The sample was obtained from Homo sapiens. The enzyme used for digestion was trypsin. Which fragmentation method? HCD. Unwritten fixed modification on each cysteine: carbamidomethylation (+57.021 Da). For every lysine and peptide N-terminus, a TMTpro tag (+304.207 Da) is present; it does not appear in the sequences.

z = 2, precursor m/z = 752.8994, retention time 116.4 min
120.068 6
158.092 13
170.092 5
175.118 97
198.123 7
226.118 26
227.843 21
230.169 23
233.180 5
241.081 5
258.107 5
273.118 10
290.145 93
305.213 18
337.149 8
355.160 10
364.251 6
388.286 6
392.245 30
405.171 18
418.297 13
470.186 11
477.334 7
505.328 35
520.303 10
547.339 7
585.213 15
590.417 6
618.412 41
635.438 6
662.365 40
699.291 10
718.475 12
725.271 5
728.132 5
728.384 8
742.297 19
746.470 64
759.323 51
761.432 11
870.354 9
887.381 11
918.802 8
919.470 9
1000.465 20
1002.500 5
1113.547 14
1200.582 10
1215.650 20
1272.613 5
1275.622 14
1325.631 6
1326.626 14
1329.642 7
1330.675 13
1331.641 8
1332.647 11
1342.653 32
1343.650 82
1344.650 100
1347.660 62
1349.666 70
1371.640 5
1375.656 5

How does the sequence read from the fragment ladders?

The precursor, m/z 752.8994 with charge state 2+, has neutral mass 1503.784 Da.

The y series is read from the C-terminus and starts from water plus a proton (19.018):
y1 175.118: +156.100 = R
y2 290.145: +115.027 = D
y3 405.171: +115.026 = D
y? 759.323: +354.152 = an open gap
y? 887.381: +128.058 = Q
y? 1000.465: +113.084 = L/I
y? 1113.547: +113.082 = L/I
Between the last y ion and the whole peptide (MH+): 391.24 = S with the terminal +304.21

b ladder, starting at 1.007 for a proton, read from the N-terminus:
b1 392.245: +391.238 = S with the terminal +304.21
b2 505.328: +113.083 = L/I
b3 618.412: +113.084 = L/I
b4 746.470: +128.058 = Q
b? 1215.650: +469.180 = an open gap
b? 1330.675: +115.025 = D
From the final b ion to the full peptide (MH+, water subtracted): 156.11 = R

Result: SLLQ[354.152 Da]DDR, incomplete where a mass is shown. L is written for L/I.

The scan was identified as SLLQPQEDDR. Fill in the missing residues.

354.152 Da is PQE, whose residues add up to 354.154.
The whole peptide comes to 1503.785 Da, against 1503.784 measured.

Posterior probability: 99%
Fragment ions: 175.12 -> y1, 290.15 -> y2, 746.47 -> b4, 759.32 -> y6, 618.41 -> b3, 505.33 -> b2, 392.25 -> b1, 226.12 -> int(QP), 1215.65 -> b8, 1000.47 -> y8, 742.30 -> y6-NH3, 305.21 -> intact tag, 405.17 -> y3, 585.21 -> int(PQEDD), 1113.55 -> y9, 1330.68 -> b9, 158.09 -> y1-NH3, 718.48 -> a4, 470.19 -> int(PQED), 887.38 -> y7, 355.16 -> int(PQE), 273.12 -> y2-NH3, 870.35 -> y7-NH3, 337.15 -> int(PQE-H2O), 198.12 -> int(QP-CO), 477.33 -> a2, 590.42 -> a3, 364.25 -> a1, 258.11 -> int(QE)